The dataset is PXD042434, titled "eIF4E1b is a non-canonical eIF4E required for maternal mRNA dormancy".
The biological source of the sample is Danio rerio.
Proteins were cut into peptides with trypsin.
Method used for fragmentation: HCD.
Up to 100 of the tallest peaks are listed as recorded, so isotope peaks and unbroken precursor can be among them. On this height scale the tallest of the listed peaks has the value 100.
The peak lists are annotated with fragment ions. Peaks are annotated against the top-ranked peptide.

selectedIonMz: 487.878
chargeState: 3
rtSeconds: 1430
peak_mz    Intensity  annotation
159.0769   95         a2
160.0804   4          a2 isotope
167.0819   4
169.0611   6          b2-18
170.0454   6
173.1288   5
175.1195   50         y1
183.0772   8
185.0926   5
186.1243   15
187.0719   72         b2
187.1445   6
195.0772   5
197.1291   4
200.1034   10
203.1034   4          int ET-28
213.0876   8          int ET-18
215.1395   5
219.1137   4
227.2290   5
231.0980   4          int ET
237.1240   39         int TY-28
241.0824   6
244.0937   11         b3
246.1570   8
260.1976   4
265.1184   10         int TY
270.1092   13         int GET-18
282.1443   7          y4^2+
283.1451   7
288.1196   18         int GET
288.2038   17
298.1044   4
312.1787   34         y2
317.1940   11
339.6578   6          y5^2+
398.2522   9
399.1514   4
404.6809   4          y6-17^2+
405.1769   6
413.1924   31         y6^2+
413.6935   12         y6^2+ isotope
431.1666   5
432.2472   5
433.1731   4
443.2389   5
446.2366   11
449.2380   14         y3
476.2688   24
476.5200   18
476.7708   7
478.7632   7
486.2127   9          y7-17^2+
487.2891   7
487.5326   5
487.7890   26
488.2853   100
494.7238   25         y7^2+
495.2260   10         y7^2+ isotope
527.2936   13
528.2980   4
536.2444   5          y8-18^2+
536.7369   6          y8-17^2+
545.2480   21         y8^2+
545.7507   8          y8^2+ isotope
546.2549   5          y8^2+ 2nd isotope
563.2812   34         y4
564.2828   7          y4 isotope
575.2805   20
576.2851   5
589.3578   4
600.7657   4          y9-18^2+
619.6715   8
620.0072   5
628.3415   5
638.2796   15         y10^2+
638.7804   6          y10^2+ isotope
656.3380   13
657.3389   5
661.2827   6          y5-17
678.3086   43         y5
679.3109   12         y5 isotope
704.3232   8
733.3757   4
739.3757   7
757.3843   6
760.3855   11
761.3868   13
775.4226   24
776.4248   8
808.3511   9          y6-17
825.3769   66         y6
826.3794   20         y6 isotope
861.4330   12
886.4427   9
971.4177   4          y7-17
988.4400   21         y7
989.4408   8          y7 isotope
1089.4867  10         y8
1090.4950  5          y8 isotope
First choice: GEGETYFDNHHR
Conf.: 99%
Molecular formula: C62H84N20O22
Bond coverage: 10 of 11
Source protein: Zygote arrest protein 1 (zar1, Q7T3T8)
Protein positions: 40-51
Taxon: Danio rerio
Precursor neutral mass: 1460.612 Da
Peptide ends: one end was not made by the enzyme
Order not fixed by the main ion series: G1-E2